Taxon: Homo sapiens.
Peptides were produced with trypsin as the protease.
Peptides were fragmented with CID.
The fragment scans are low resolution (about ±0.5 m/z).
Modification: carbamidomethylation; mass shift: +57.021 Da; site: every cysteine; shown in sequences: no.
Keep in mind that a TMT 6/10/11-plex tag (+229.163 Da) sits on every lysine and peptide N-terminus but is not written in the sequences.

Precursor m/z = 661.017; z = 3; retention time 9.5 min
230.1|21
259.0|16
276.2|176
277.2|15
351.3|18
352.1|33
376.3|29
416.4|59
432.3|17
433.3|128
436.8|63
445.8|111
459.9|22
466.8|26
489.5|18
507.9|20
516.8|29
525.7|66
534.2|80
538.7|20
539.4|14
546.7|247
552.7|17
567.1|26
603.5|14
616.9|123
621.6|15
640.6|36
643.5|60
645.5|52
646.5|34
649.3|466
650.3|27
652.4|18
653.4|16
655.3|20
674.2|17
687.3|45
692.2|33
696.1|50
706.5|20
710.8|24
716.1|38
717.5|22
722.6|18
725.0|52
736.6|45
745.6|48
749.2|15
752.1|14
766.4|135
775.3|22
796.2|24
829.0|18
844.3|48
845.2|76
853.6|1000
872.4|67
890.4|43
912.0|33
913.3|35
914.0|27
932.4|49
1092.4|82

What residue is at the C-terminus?
The residue is arginine (R).

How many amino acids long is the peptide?
Its length is 13 residues.

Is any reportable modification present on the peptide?
No reportable modification.

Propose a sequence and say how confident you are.
KDESWQGTVTDTR - 99%

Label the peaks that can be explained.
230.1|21 ?
259.0|16 ?
276.2|176 y2
277.2|15 ?
351.3|18 ?
352.1|33 ?
376.3|29 ?
416.4|59 b3 2+
432.3|17 ?
433.3|128 ?
436.8|63 ?
445.8|111 ?
459.9|22 b4 2+
466.8|26 ?
489.5|18 ?
507.9|20 ?
516.8|29 ?
525.7|66 ?
534.2|80 ?
538.7|20 ?
539.4|14 ?
546.7|247 ?
552.7|17 ?
567.1|26 ?
603.5|14 ?
616.9|123 b6 2+
621.6|15 ?
640.6|36 ?
643.5|60 ?
645.5|52 b7 2+
646.5|34 ?
649.3|466 ?
650.3|27 ?
652.4|18 ?
653.4|16 ?
655.3|20 ?
674.2|17 ?
687.3|45 ?
692.2|33 y6
696.1|50 b8 2+
706.5|20 ?
710.8|24 ?
716.1|38 ?
717.5|22 ?
722.6|18 ?
725.0|52 ?
736.6|45 ?
745.6|48 b9 2+
749.2|15 ?
752.1|14 ?
766.4|135 ?
775.3|22 ?
796.2|24 b10 2+
829.0|18 ?
844.3|48 ?
845.2|76 ?
853.6|1000 b11 2+
872.4|67 ?
890.4|43 ?
912.0|33 ?
913.3|35 ?
914.0|27 ?
932.4|49 ?
1092.4|82 ?